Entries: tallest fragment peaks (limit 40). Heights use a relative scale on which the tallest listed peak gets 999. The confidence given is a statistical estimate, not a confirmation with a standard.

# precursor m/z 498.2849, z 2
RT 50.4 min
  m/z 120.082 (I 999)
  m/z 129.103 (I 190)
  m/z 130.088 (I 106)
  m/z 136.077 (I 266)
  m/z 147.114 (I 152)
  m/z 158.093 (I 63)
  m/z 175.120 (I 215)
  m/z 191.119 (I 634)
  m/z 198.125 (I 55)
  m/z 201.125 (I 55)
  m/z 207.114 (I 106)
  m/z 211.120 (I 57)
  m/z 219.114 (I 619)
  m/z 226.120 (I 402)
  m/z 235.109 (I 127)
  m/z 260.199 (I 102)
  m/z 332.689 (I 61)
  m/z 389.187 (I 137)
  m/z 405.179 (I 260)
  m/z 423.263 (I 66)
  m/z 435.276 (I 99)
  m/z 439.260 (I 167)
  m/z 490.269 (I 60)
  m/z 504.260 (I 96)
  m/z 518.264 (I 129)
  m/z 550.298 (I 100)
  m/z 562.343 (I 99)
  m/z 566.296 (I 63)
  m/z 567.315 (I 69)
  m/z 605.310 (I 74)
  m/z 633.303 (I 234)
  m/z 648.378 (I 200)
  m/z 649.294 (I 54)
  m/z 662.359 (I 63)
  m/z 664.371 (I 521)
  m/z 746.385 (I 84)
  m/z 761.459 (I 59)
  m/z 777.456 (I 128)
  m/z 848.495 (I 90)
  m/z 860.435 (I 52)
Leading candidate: FALP(ox)QYLK
ID confidence: possible
Precursor neutral mass: 994.555 Da
Fragment assignments: 120.082 -> Imm-F | 191.119 -> a2 | 219.114 -> b2 | 664.371 -> y5 | 136.077 -> Imm-Y | 405.179 -> internal P(ox)QY | 129.103 -> y1-H2O | 147.114 -> y1 | 518.264 -> internal LP(ox)QY | 777.456 -> y6 | 130.088 -> y1-NH3 | 260.199 -> y2 | 848.495 -> y7 | 423.263 -> y3 | 332.689 -> y5++

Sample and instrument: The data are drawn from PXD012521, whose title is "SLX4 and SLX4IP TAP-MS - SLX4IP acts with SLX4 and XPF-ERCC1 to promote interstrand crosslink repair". Derived from Homo sapiens. The sample: strain: HEK293T; material: cells; treatment: untreated; extract: tandem affinity purification (streptavidin and S-protein beads). Digest: trypsin. Measured on Q Exactive (HCD).